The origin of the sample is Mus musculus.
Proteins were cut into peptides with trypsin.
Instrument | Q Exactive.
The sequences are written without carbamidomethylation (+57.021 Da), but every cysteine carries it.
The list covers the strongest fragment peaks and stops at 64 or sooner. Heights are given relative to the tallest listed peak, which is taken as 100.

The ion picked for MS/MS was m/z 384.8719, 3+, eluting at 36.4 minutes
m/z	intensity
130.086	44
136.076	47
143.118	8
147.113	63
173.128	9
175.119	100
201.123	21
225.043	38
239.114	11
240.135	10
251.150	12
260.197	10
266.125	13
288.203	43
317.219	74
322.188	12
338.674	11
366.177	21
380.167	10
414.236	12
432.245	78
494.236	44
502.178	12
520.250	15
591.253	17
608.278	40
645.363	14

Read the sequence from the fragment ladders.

Charge 3+ and m/z 384.8719 put the neutral mass of the precursor at 1151.594 Da.

y series read C-terminus first; origin at water plus a proton (19.018):
y1 147.113: +128.095 = K
y2 260.197: +113.084 = L/I
y3 317.219: +57.022 = G
y4 432.245: +115.026 = D
Last y ion to whole peptide (MH+): 720.36 = a gap of unknown composition

Take a proton (1.007) as the start and read the b series from the N-terminus:
b ion 366.177: +365.170 = a gap of unknown composition
b ion 494.236: +128.059 = Q
b ion 608.278: +114.042 = N

The complement of y 432.245 lies 113.09 from b 608.278: L/I

Together the steps give (365.170 Da)QNLDGLK, with each open stretch written as its mass. Each L may be isoleucine.

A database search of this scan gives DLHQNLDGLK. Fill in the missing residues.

Gap 365.170 -> DLH (365.170)
The whole peptide comes to 1151.593 Da, against 1151.594 measured.

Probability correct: 99%
Peak assignments: y1-NH3 130.086, y1 147.113, a2 201.123, internal LH 251.150, y2 260.197, internal HQ 266.125, y3 317.219, b3 366.177, internal HQN 380.167, y4-H2O 414.236, y4 432.245, b4 494.236, b5-NH3 591.253, b5 608.278